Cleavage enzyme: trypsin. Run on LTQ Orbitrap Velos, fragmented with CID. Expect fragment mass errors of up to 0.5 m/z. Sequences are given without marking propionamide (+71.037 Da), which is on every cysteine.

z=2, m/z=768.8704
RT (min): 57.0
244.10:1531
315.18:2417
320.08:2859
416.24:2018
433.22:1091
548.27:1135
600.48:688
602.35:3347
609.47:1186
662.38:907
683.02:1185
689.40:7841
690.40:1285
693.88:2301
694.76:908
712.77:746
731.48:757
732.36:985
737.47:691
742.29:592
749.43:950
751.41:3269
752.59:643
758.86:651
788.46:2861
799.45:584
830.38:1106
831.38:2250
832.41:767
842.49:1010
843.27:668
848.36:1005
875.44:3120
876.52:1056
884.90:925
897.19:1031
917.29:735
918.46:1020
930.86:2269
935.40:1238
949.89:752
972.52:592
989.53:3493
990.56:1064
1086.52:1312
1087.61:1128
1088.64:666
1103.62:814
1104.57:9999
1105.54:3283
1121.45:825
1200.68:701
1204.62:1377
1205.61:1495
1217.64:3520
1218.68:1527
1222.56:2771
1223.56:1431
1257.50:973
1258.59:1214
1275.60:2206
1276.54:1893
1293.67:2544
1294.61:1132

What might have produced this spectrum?
#1 DGFIDNSVSWTAPK, firm, 99%

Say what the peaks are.
y2 244.10
y3 315.18
b3 320.08
y4 416.24
b4 433.22
b5 548.27
y11-H2O²⁺ 600.48
y5 602.35
y11²⁺ 609.47
b6 662.38
y12²⁺ 683.02
y6 689.40
y6 isotope 690.40
b7-H2O 731.48
b7-NH3 732.36
b7 749.43
y7 788.46
b8-H2O 830.38
b8-NH3 831.38
b8-NH3 isotope 832.41
b8 848.36
y8 875.44
y8 isotope 876.52
b9-H2O 917.29
b9-NH3 918.46
b9 935.40
y9-NH3 972.52
y9 989.53
y9 isotope 990.56
y10-H2O 1086.52
y10-H2O isotope 1087.61
y10 1104.57
y10 isotope 1105.54
b10 1121.45
y11-NH3 1200.68
b11-H2O 1204.62
b11-NH3 1205.61
y11 1217.64
y11 isotope 1218.68
b11 1222.56
b11 isotope 1223.56
b12-H2O 1275.60
b12 1293.67
b12 isotope 1294.61